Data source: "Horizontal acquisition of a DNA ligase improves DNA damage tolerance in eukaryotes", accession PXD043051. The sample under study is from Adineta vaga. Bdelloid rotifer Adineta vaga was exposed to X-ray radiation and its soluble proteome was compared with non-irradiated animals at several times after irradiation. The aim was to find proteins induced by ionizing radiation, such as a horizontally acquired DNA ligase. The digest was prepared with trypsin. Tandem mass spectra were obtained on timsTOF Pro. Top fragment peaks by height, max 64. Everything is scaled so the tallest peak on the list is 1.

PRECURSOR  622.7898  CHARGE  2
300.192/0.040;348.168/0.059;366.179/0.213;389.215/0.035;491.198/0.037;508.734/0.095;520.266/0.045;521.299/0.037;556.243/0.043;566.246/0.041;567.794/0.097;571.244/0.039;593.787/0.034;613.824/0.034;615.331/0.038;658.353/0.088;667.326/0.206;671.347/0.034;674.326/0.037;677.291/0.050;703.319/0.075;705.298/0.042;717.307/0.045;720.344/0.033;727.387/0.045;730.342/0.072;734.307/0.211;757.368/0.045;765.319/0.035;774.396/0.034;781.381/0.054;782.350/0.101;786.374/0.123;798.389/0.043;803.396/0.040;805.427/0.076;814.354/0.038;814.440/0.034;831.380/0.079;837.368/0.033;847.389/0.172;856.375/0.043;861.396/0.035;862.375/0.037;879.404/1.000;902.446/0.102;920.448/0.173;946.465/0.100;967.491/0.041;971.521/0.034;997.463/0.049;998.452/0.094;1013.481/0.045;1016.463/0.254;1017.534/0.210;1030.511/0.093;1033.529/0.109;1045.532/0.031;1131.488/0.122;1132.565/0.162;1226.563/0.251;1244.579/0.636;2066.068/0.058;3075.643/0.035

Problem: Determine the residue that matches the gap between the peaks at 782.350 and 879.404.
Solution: It works out to 97.054, which fits proline (P) (residue mass 97.053).

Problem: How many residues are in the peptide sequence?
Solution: 10 residues in total.

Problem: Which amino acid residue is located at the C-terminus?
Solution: That is arginine (R).

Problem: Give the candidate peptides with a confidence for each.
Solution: IDHPDFMVDR - very high

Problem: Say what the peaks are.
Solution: 348.17 = b3-H2O+; 366.18 = b3+; 389.22 = y3+; 491.20 = int PDFM; 508.73 = y8++; 566.25 = y9++; 667.33 = y5+; 765.32 = y6-NH3+; 782.35 = y6+; 856.38 = b7+; 861.40 = y7-H2O+; 862.38 = y7-NH3+; 879.40 = y7+; 998.45 = y8-H2O+; 1016.46 = y8+; 1131.49 = y9+; 1244.58 = precursor+

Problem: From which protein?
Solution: MSP domain-containing protein (EDS130_LOCUS1949, A0A813P332, Adineta ricciae), residues 5086 to 5095 (not unique: other genes encoding it, 9).

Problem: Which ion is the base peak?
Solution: m/z 879.404: y7+, the last 7 residues (PDFMVDR), charge 1+.

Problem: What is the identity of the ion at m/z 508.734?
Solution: The peak at m/z 508.734 comes from y8++, that is, the last 8 residues (HPDFMVDR), charge 2+.

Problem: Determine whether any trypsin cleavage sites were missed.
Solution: It has none.